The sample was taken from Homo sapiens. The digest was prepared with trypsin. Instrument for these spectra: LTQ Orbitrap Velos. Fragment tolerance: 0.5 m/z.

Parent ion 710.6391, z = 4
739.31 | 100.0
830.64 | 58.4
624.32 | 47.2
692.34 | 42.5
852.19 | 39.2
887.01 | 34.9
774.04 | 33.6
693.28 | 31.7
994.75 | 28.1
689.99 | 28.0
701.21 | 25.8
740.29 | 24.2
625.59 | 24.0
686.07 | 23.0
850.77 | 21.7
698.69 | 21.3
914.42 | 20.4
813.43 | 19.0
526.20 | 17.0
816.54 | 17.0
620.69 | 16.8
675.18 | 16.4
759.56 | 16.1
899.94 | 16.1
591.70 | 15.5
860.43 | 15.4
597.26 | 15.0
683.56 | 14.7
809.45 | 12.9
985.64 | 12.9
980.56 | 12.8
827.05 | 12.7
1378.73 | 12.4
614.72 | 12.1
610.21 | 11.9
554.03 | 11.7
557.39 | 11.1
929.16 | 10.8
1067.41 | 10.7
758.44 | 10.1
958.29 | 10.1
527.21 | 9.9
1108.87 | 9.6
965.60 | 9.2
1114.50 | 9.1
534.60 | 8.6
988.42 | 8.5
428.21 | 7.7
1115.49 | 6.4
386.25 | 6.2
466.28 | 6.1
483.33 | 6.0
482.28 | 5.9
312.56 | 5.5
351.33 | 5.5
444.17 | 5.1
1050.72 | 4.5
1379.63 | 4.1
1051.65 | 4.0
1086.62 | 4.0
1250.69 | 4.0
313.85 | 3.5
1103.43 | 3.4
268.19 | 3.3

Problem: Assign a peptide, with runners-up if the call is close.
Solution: AAMEALVVEVTK[Label:13C(6)15N(2)]QPAIISQLDPVNER[Label:13C(6)15N(4)]
Estimated probability: 99%

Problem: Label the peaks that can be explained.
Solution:
y3+	428.21
y4+	527.21
y5+	624.32
y5++	312.56
y6+	739.31
y8+	980.56
y9+	1067.41
y18+++	686.07
y22+++	813.43
y24+++	899.94
b9+	914.42
b11+	1114.50
b12+	1250.69
b13+	1378.73
b13++	689.99
b15++	774.04
b16++	830.64
b17++	887.01
b19++	994.75
b21++	1108.87
b19-H2O++	985.64
a11+	1086.62
y6+ M+1	740.29
b11+ M+1	1115.49
b13+ M+1	1379.63

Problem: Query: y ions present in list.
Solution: y3, y4, y5, y6, y8, y9, y18, y22 and y24.

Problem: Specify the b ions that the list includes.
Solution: b9, b11, b12, b13, b15, b16, b17, b19 and b21.

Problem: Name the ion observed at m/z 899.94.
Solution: Identity of m/z 899.94: y24+++ - the last 24 residues (MEALVVEVTKQPAIISQLDPVNER), charge 3+.